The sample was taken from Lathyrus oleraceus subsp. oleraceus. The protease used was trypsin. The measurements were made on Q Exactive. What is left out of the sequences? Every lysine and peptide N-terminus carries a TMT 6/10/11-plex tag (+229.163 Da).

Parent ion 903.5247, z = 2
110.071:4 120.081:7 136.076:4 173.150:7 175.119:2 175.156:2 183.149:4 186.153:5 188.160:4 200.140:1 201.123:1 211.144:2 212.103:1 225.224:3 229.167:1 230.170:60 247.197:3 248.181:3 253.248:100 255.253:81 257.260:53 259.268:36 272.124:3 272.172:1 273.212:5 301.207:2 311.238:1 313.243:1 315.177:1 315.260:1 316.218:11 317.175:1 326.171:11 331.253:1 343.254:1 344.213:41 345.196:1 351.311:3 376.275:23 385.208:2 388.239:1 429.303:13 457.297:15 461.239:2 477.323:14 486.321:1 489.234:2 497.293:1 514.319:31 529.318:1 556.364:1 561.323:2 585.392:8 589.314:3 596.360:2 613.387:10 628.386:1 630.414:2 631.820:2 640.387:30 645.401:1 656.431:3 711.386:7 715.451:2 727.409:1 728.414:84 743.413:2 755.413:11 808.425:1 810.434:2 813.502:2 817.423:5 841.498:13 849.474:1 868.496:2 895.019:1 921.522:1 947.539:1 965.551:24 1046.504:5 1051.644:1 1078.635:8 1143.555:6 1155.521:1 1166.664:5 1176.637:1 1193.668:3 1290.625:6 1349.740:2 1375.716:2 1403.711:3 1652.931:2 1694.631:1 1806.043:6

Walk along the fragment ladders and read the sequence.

The neutral mass of the precursor (m/z 903.5247, 2+) is 1805.035 Da.

y series, C-terminal residue first, counted from water plus a proton (19.018):
y1 376.275: +357.257 = K(+229.16)
y2 477.323: +101.048 = T
y3 640.387: +163.064 = Y
y4 755.413: +115.026 = D
y5 868.496: +113.083 = L/I
y6 965.551: +97.055 = P
y7 1078.635: +113.084 = L/I
y8 1193.668: +115.033 = D
y10 1349.740: +156.072 = a gap (could be G + V, in either order)
Last y ion to whole peptide (MH+): 456.30 = a gap (could be A + R, or L/I + N, or Q + V, after taking off the terminal +229.16, in either order)

The b series goes from the N-terminus, and its starting value is a proton (1.007):
b1 344.213: +343.206 = N with the terminal +229.16
b2 457.297: +113.084 = L/I
b3 514.319: +57.022 = G
b4 613.387: +99.068 = V
b5 728.414: +115.027 = D
b6 841.498: +113.084 = L/I
b8 1051.644: +210.146 = a gap (could be L/I + P, in either order)
b9 1166.664: +115.020 = D
What remains between the final b ion and the whole peptide (MH+, less water)? 621.37 = residues left unassigned

The match is the peptide NLGVDLPIDYTK. Its calculated mass is 1805.034 Da. The masses do not tell L from I, so that choice is not read from the ladders.

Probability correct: 0.99
Identified fragments:
* 136.076 = imm. Y
* 183.149 = int. LP-CO
* 211.144 = int. LP
* 230.170 = cleaved tag
* 272.124 = int. GVD
* 316.218 = a1+
* 326.171 = int. DLP
* 344.213 = b1+
* 376.275 = y1+
* 385.208 = int. LGVD
* 429.303 = a2+
* 457.297 = b2+
* 477.323 = y2+
* 486.321 = a3+
* 489.234 = int. PIDY
* 497.293 = b3-NH3+
* 514.319 = b3+
* 585.392 = a4+
* 596.360 = b4-NH3+
* 613.387 = b4+
* 640.387 = y3+
* 711.386 = b5-NH3+
* 728.414 = b5+
* 755.413 = y4+
* 813.502 = a6+
* 841.498 = b6+
* 868.496 = y5+
* 895.019 = precursor-NH3++
* 921.522 = b7-NH3+
* 947.539 = y6-H2O+
* 965.551 = y6+
* 1051.644 = b8+
* 1078.635 = y7+
* 1166.664 = b9+
* 1176.637 = y8-NH3+
* 1193.668 = y8+
* 1349.740 = y10+
* 1806.043 = precursor+